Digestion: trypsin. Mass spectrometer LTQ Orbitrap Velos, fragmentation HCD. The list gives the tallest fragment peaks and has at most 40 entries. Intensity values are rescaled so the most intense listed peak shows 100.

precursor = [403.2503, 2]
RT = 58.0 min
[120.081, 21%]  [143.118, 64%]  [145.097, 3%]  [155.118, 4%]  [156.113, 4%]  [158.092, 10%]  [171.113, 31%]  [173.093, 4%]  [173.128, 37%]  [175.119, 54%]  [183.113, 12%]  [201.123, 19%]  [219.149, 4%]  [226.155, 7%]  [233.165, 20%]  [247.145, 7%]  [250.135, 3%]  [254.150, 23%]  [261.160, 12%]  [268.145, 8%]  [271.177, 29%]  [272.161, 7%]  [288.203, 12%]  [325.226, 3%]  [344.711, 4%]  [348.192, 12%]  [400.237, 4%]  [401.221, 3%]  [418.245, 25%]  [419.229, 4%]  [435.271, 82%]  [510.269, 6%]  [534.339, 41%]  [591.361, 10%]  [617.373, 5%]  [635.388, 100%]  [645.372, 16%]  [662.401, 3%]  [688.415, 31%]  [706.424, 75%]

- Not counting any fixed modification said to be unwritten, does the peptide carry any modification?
  No modification to report.

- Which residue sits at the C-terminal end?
  Arginine, symbol R.

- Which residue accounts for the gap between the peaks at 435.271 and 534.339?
  They sit 99.068 apart, and that matches valine (V) (residue mass 99.068).

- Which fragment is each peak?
  175.119	y(1)
288.203	y(2)
435.271	y(3)
534.339	y(4)
635.388	y(5)
706.424	y(6)
171.113	b(2)
272.161	b(3)
158.092	y(1)-NH3
271.177	y(2)-NH3
418.245	y(3)-NH3
617.373	y(5)-H2O
688.415	y(6)-H2O
344.711	y(6)-H2O++
254.150	b(3)-H2O
143.118	a(2)
145.097	AT-CO internal
173.093	AT internal
173.128	TV-CO internal
183.113	TV-H2O internal
201.123	TV internal
219.149	VF-CO internal
233.165	FL-CO internal
247.145	VF internal
261.160	FL internal
348.192	TVF internal
419.229	ATVF internal
120.081	imm F

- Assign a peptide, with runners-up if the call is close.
  VATVFLR
Estimated probability: 99%

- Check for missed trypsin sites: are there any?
  No, none.

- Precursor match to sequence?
  Expected m/z 403.2502; deviation +0.3 ppm.

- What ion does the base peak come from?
  m/z 635.388 is due to y(5), that is, the last 5 residues (TVFLR), charge 1+.

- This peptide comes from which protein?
  NUDIX domain-containing protein (JK351_12485, A0A8T5C3S2), residues 4 to 10.